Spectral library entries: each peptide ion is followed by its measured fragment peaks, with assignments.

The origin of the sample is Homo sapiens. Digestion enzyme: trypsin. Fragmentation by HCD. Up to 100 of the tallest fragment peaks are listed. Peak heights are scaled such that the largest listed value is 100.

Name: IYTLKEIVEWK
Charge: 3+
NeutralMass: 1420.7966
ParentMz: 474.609
peak_mz: [119.05, 120.08, 129.10, 130.09, 132.08, 136.08, 143.12, 147.11, 159.08, 159.09, 170.06, 175.12, 187.07, 187.14, 192.10, 197.13, 213.12, 215.14, 217.14, 219.11, 229.12, 237.12, 240.14, 242.19, 247.11, 249.16, 258.15, 265.12, 274.19, 277.16, 288.17, 298.12, 298.16, 315.18, 316.13, 316.17, 316.20, 316.70, 324.19, 332.20, 333.19, 342.20, 343.24, 360.19, 360.71, 371.23, 378.20, 387.27, 444.22, 454.27, 455.96, 457.75, 462.24, 464.89, 464.96, 465.96, 466.27, 468.61, 470.30, 471.25, 472.28, 482.27, 522.81, 534.34, 561.31, 573.33, 578.33, 581.34, 585.36, 599.34, 617.33, 631.40, 635.34, 637.35, 645.86, 654.87, 674.39, 684.43, 700.38, 712.42, 719.60, 730.24, 730.41, 742.43, 743.42, 748.42, 761.44, 785.42, 803.43, 813.47, 814.46, 847.49, 913.52, 931.52, 958.51, 976.54, 999.55, 1000.54, 1044.61, 1361.64]
h: [3, 10, 74, 14, 2, 100, 3, 25, 24, 25, 2, 6, 19, 50, 10, 3, 2, 13, 2, 2, 3, 15, 6, 9, 9, 89, 5, 13, 5, 14, 9, 2, 9, 7, 2, 10, 8, 8, 3, 3, 83, 2, 2, 12, 2, 7, 6, 7, 25, 5, 5, 6, 22, 2, 54, 14, 31, 2, 6, 6, 12, 2, 16, 6, 30, 43, 7, 3, 2, 14, 6, 46, 7, 3, 24, 44, 31, 5, 2, 2, 2, 2, 6, 2, 2, 12, 3, 10, 56, 7, 2, 5, 2, 48, 3, 7, 2, 2, 12, 2]
ann: [null, null, "y_1-H2O", "y_1-NH3", null, "imm. Y", null, "y_1", null, "imm. W", null, null, null, "int(TL-CO)", null, "int(TL-H2O)", null, "int(TL)", null, null, "int(VE)", "int(YT-CO)", "int(KE-H2O)", "int(LK)", "int(YT-H2O)", "a_2", "int(KE)", "int(YT)", null, "b_2", null, "int(EW-H2O)", null, "y_2-H2O", "int(EW)", "y_2-NH3", null, null, "int(EIV-H2O)", null, "y_2", "int(EIV)", "int(TLK)", "b_3-H2O", null, "int(LKE)", "b_3", null, "y_3-H2O", null, null, "y_7-NH3²⁺", "y_3", null, null, null, "y_7²⁺", "precursor-H2O³⁺", "int(KEIV)", "int(EIVE)", "b_8-NH3²⁺", null, "y_8²⁺", null, "y_4", "y_9²⁺", null, null, null, null, null, null, null, null, "y_10-H2O²⁺", "y_10²⁺", "y_5", null, null, null, null, null, "b_6-H2O", null, null, "b_6", null, "y_6-H2O", "y_6", null, null, null, "y_7-H2O", "y_7", null, null, null, null, "y_8", null]
Confidence: very high

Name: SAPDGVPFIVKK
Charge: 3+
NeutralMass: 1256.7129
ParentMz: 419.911
peak_mz: [87.04, 87.06, 87.10, 88.04, 91.18, 101.07, 101.11, 102.06, 104.05, 110.07, 120.08, 121.00, 129.10, 130.09, 131.08, 136.08, 141.10, 143.12, 147.11, 149.02, 159.08, 167.03, 171.11, 175.12, 176.23, 183.15, 185.09, 185.16, 201.12, 211.14, 213.09, 217.13, 226.75, 228.17, 244.13, 244.18, 245.13, 257.20, 261.16, 270.11, 270.18, 275.21, 299.17, 318.69, 323.17, 341.18, 341.25, 350.33, 356.26, 358.21, 366.24, 367.22, 369.18, 374.28, 389.47, 410.17, 429.29, 438.24, 457.28, 466.23, 471.23, 474.28, 487.36, 519.26, 585.30, 585.38, 603.38, 613.29, 634.43, 731.48, 887.56, 1002.59, 1003.57]
h: [1, 16, 3, 2, 1, 8, 2, 3, 2, 9, 46, 1, 71, 13, 100, 10, 3, 2, 20, 39, 30, 2, 1, 6, 1, 5, 11, 2, 3, 2, 17, 7, 2, 13, 2, 3, 23, 5, 2, 38, 1, 21, 5, 1, 8, 31, 3, 2, 1, 23, 13, 8, 37, 17, 2, 2, 5, 5, 8, 18, 1, 2, 22, 2, 5, 2, 2, 9, 9, 27, 6, 3, 2]
ann: [null, null, null, "imm. D", null, null, "imm. K", null, null, null, "imm. F", null, "y_1-H2O", "y_1-NH3", "a_2", null, null, null, "y_1", null, "b_2", null, null, null, null, null, "int(PD-CO)", null, null, null, "int(PD)", "int(PF-CO)", null, "int(VK)", null, "y_4²⁺", "int(PF)", "y_2-H2O", "int(FI)", "int(PDG)", null, "y_2", null, null, null, null, "int(IVK)", null, null, "int(PFI)", "y_6²⁺", "y_10³⁺", "int(PDGV)", "y_3", null, "b_5-H2O", null, null, "int(VPFI)", "int(PDGVP)", null, null, "y_4", null, null, "int(PFIVK)", null, "int(PDGVPF)", "y_5", "y_6", "y_8", "y_9", null]
Confidence: very high

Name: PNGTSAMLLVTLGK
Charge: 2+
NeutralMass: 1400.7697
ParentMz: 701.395
peak_mz: [110.07, 115.09, 120.08, 129.10, 130.07, 130.09, 136.08, 147.08, 147.11, 159.08, 159.09, 167.08, 173.13, 175.12, 183.15, 184.11, 185.17, 186.12, 187.14, 197.13, 199.18, 201.12, 202.08, 204.13, 211.14, 212.10, 215.14, 233.16, 242.15, 243.13, 251.11, 256.00, 269.12, 272.17, 272.20, 274.01, 284.01, 294.18, 296.20, 297.03, 308.99, 313.03, 315.04, 317.22, 325.15, 335.13, 352.16, 353.15, 370.17, 403.61, 418.27, 422.17, 443.23, 471.99, 493.20, 496.99, 507.97, 511.00, 511.22, 517.33, 521.00, 529.01, 538.01, 539.01, 541.28, 542.01, 586.33, 630.42, 640.35, 642.26, 656.35, 659.28, 683.39, 683.88, 692.39, 692.89, 743.50, 745.39, 753.37, 754.35, 755.34, 772.37, 802.39, 803.41, 826.42, 827.52, 868.43, 874.55, 885.44, 888.50, 889.44, 908.45, 910.45, 927.46, 945.58, 971.50, 1032.61, 1133.66, 1190.68, 1304.73]
h: [14, 5, 22, 24, 10, 8, 22, 3, 18, 3, 30, 11, 9, 21, 8, 10, 3, 5, 7, 3, 4, 15, 3, 31, 3, 43, 16, 3, 5, 3, 5, 5, 17, 88, 3, 8, 24, 3, 3, 16, 9, 8, 100, 13, 9, 4, 9, 10, 14, 3, 39, 4, 3, 28, 3, 35, 4, 4, 3, 19, 16, 4, 4, 23, 33, 4, 12, 23, 9, 4, 4, 4, 3, 8, 11, 13, 19, 9, 3, 3, 5, 4, 3, 3, 8, 9, 9, 21, 4, 3, 8, 9, 3, 10, 13, 4, 28, 12, 25, 18]
ann: [null, null, null, "y_1-H2O", null, "y_1-NH3", null, null, "y_1", null, null, null, null, null, null, "a_2", null, "y_2-H2O", null, null, null, null, null, "y_2", null, "b_2", null, null, null, null, "b_3-H2O", null, "b_3", null, null, null, null, null, null, null, null, null, null, "y_3", null, null, "b_4-H2O", "b_4-NH3", "b_4", null, "y_4", null, null, null, null, null, null, null, "b_6-NH3", "y_5", null, null, null, null, null, null, null, "y_6", null, "b_7-NH3", null, "b_7", null, null, "precursor-H2O²⁺", "precursor-NH3²⁺", "y_7", null, null, "b_8-H2O", "b_8-NH3", "b_8", null, null, null, null, "b_9-NH3", "y_8", "b_9", null, null, null, null, null, "y_9", null, "y_10", "y_11", "y_12", "y_13"]
Confidence: very high

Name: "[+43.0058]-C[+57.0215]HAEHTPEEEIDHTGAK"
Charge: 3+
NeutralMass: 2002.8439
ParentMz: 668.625
peak_mz: [102.06, 110.07, 129.10, 130.09, 133.04, 136.08, 147.11, 158.09, 159.02, 175.12, 176.05, 186.09, 186.12, 199.11, 204.04, 215.14, 217.08, 227.10, 239.11, 257.12, 262.15, 275.17, 298.10, 310.18, 325.63, 338.14, 339.62, 341.10, 356.14, 359.03, 361.02, 361.19, 368.64, 371.19, 376.22, 381.63, 390.15, 393.22, 412.14, 430.09, 439.19, 470.33, 485.18, 495.27, 513.28, 541.18, 558.24, 594.94, 595.27, 600.94, 604.28, 613.29, 617.29, 628.31, 632.24, 635.23, 635.35, 636.33, 637.31, 646.31, 646.82, 647.94, 648.28, 648.62, 650.26, 652.40, 654.28, 654.62, 656.94, 659.30, 661.21, 662.62, 662.95, 663.81, 670.41, 678.24, 686.34, 718.27, 736.28, 741.39, 761.28, 779.29, 787.85, 803.43, 823.37, 832.38, 849.37, 870.43, 891.89, 900.90, 951.41, 981.46, 999.47, 1004.46, 1005.48, 1013.47, 1128.51, 1152.53, 1225.57, 1227.56]
h: [13, 93, 73, 22, 29, 8, 41, 27, 7, 27, 27, 25, 11, 26, 33, 7, 8, 46, 17, 8, 13, 29, 14, 7, 8, 14, 40, 37, 17, 29, 20, 15, 12, 11, 25, 20, 31, 7, 25, 8, 11, 14, 14, 7, 61, 34, 7, 27, 32, 32, 14, 100, 7, 53, 18, 13, 28, 19, 20, 21, 7, 12, 24, 39, 7, 8, 30, 28, 30, 15, 7, 38, 51, 14, 69, 25, 33, 14, 18, 28, 20, 21, 7, 72, 19, 14, 8, 22, 16, 15, 7, 22, 44, 21, 39, 19, 21, 8, 59, 12]
ann: ["imm. E", "imm. H", "y_1-H2O", "y_1-NH3", "imm. C(cam)", null, "y_1", null, null, null, "a_1", null, null, "int(TP)", "b_1", null, null, "int(PE)", "int(HT)", null, null, "y_3", null, null, null, "int(HAE)", "b_5²⁺", "b_2", "int(PEE)", null, null, null, null, "y_7²⁺", "y_4", null, "b_6²⁺", null, "b_3", null, null, null, "int(PEEE)", "y_5-H2O", "y_5", "b_4", null, null, null, "y_16³⁺", "y_11-H2O²⁺", "y_11²⁺", null, "y_6", "b_10²⁺", null, null, null, null, null, null, null, null, null, null, null, null, null, null, null, null, "precursor-H2O³⁺", "precursor-NH3³⁺", "y_12²⁺", null, "b_5", null, null, null, "y_7", "b_6-H2O", "b_6", "y_14-H2O²⁺", null, "y_15-H2O²⁺", "y_15²⁺", null, "y_8", null, "y_16²⁺", null, "y_9-H2O", "y_9", null, null, null, "y_10", null, "y_11", null]
Confidence: very high